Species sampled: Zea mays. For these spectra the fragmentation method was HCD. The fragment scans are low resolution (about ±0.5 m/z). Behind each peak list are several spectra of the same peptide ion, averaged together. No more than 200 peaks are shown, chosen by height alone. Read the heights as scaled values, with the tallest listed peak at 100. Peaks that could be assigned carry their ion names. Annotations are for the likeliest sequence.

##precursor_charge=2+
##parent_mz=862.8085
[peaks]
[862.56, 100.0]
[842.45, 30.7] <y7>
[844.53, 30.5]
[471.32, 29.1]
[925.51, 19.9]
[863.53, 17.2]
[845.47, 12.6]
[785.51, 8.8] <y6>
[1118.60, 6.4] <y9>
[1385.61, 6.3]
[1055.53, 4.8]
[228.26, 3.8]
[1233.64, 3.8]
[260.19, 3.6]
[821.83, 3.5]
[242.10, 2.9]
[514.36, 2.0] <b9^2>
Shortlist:
- C[+57.0215]DGC[+57.0215]NEM[+15.9949]GSSWSYR	0.60
- none of these	0.40